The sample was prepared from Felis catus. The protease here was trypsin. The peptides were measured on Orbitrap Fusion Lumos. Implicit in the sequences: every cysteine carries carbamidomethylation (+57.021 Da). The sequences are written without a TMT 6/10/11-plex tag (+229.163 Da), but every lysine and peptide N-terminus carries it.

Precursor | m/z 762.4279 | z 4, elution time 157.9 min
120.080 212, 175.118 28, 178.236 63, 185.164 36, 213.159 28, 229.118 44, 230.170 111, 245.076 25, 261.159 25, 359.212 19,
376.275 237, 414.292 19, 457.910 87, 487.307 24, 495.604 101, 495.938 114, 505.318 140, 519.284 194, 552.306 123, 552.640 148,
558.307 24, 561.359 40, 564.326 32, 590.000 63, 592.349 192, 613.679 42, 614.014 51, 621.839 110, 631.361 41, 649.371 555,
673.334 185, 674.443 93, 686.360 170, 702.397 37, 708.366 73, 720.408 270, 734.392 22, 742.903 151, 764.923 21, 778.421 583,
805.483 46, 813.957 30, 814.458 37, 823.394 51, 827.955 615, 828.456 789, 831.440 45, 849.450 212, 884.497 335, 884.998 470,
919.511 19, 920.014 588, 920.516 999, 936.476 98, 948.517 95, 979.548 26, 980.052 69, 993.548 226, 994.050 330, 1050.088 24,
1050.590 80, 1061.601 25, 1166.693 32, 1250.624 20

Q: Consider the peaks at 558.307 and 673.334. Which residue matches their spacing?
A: The gap equals 115.027 and corresponds to aspartate (D), which has a residue mass of 115.027.

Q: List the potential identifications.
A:
- EAQDPKDEIAVLAFLVEAGSEK [near certain]

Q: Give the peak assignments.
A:
immonium F	120.080
internal-VL-CO	185.164
internal-VL	213.159
internal-VE	229.118
cleaved tag	230.170
internal-DE	245.076
internal-FL	261.159
b1+	359.212
y1+	376.275
y2-H2O+	487.307
y2+	505.318
b3+	558.307
b6++	564.326
y3+	592.349
b7++	621.839
y4-H2O+	631.361
y4+	649.371
b4+	673.334
b8++	686.360
y5-H2O+	702.397
y5+	720.408
b9-NH3++	734.392
b9++	742.903
b10++	778.421
b11++	827.955
b11++ isotope	828.456
y6-H2O+	831.440
y6+	849.450
b12++	884.497
b12++ isotope	884.998
b13++	920.014
b13++ isotope	920.516
y7+	948.517
b14++	993.548
b14++ isotope	994.050
b15++	1050.088
y8+	1061.601

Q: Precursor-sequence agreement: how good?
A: Expected m/z 762.4283; deviation -0.6 ppm.